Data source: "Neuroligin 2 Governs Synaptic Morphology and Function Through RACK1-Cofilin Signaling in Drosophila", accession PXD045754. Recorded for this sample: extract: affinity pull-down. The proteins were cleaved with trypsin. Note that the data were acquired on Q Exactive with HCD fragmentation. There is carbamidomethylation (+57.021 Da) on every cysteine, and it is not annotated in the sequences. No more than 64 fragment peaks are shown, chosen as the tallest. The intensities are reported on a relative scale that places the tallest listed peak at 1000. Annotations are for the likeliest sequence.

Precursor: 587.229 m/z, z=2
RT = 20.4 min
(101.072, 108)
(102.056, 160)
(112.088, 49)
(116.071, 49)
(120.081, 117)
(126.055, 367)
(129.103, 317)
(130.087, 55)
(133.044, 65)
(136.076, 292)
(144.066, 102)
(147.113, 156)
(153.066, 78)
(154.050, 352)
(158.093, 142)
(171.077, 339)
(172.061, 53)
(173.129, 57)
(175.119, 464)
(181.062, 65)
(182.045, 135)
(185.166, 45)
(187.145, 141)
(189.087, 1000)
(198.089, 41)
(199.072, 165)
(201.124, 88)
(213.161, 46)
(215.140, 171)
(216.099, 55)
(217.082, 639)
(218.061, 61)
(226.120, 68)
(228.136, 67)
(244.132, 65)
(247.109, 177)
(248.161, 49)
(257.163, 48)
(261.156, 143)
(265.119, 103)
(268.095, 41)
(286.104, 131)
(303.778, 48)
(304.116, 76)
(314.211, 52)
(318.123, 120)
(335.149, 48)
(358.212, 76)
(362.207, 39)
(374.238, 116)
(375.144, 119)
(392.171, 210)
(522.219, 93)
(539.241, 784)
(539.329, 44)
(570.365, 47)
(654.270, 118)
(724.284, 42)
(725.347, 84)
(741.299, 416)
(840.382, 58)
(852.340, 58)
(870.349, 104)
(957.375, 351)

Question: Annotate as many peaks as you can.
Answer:
102.056  E immonium
112.088  R-NH3 immonium
120.081  F immonium
133.044  C(cam) immonium
158.093  y1-NH3
175.119  y1
189.087  a2
199.072  b2-H2O
217.082  b2
218.061  GC internal
286.104  b3-H2O
304.116  b3
318.123  y2-NH3
335.149  y2
375.144  y3-NH3
392.171  y3
522.219  y4-NH3
539.241  y4
654.270  y5
724.284  y6-NH3
741.299  y6
852.340  y7-H2O
870.349  y7
957.375  y8

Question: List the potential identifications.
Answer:
1. SESESDFGCR [confident, 99%]